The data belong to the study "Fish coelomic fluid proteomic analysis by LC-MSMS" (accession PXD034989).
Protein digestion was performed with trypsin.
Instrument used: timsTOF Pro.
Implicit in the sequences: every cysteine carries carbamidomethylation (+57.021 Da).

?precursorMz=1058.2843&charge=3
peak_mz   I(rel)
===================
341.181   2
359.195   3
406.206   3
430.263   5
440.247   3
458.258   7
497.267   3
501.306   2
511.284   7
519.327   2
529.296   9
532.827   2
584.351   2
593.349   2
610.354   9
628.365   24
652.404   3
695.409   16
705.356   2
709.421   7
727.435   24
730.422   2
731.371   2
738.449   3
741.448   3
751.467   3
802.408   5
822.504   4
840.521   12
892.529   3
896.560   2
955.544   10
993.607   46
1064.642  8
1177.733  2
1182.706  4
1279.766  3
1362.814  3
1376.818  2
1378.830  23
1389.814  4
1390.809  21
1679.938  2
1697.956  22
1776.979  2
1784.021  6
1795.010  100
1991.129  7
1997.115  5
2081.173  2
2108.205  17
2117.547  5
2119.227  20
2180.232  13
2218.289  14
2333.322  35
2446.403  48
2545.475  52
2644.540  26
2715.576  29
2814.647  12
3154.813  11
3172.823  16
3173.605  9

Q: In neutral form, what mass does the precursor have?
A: Result 3171.831 Da; calc: (m/z − 1.00728) × 3.

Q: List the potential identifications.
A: GSTIVAVVIDVKPVPPPNPDIAPGPLIVELR
Posterior probability: 99%

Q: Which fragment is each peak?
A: y8 (896.56), y9 (993.61), y10 (1064.64), y10²⁺ (532.83), y11 (1177.73), y13 (1389.81), y13²⁺ (695.41), y16 (1697.96), y17 (1795.01), y19 (1991.13), y20 (2119.23), y21 (2218.29), y22 (2333.32), y23 (2446.40), y24 (2545.48), y25 (2644.54), y26 (2715.58), y27 (2814.65), b4 (359.20), b5 (458.26), b6 (529.30), b7 (628.37), b8 (727.44), b9 (840.52), b10 (955.54), b12 (1182.71), b13 (1279.77), b14 (1378.83), b15²⁺ (738.45), b18 (1784.02), b22 (2180.23), y16-H2O (1679.94), b4-H2O (341.18), b5-H2O (440.25), b6-H2O (511.28), b7-H2O (610.35), b8-H2O (709.42), b9-H2O (822.50), a5 (430.26), a6 (501.31), precursor (3172.82), int. PPPN (406.21)

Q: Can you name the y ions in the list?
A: y8, y9, y10, y11, y13, y16, y17, y19, y20, y21, y22, y23, y24, y25, y26 and y27.

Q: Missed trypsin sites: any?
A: No missed cleavages.

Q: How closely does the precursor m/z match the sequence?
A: +1.2 ppm, based on a calculated m/z of 1058.2830.

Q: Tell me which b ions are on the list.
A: b4, b5, b6, b7, b8, b9, b10, b12, b13, b14, b15, b18 and b22.